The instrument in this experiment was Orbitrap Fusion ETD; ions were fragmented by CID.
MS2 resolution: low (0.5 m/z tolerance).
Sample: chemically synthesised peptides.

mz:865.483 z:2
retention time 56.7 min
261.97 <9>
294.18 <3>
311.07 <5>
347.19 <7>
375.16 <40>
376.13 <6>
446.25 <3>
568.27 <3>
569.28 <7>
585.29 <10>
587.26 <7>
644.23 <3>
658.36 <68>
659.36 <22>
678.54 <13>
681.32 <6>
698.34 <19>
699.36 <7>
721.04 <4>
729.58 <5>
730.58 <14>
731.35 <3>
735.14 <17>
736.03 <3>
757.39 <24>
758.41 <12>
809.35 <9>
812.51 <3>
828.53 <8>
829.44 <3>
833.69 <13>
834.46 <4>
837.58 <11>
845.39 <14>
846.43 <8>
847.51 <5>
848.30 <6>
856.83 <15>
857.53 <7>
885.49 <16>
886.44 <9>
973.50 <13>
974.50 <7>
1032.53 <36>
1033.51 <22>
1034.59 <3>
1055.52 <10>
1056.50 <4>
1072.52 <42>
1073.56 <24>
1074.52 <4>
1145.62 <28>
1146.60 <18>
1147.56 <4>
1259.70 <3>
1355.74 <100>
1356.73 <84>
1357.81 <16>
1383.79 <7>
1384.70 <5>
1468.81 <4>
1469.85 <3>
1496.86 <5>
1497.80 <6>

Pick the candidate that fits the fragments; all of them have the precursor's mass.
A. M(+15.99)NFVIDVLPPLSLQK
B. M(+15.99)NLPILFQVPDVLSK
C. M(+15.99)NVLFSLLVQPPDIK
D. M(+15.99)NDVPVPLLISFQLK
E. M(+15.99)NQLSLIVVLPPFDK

Option B. The number of matched b and y ions is 4 for A, 20 for B, 7 for C, 4 for D and 3 for E.

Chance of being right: 99%
Peak identities: 1355.74 is y12; 1356.73 is y12+i; 658.36 is y6; 1072.52 is b9; 375.16 is b3; 1032.53 is y9; 1145.62 is y10; 757.39 is y7; 1073.56 is b9+i; 659.36 is y6+i; 1033.51 is y9+i; 698.34 is b6; 1146.60 is y10+i; 735.14 is y13^2; 885.49 is y8; 845.39 is b7; 678.54 is y12^2; 973.50 is b8; 758.41 is y7+i; 585.29 is b5; 1055.52 is b9-NH3; 886.44 is y8+i; 261.97 is b2; 846.43 is b7+i; 828.53 is b7-NH3; 974.50 is b8+i; 1383.79 is b12; 699.36 is b6+i; 681.32 is b6-NH3; 376.13 is b3+i; 1497.80 is b13+i; 1496.86 is b13; 1384.70 is b12+i; 1056.50 is b9-NH3+i; 568.27 is b5-NH3; 446.25 is y4; 829.44 is b7-NH3+i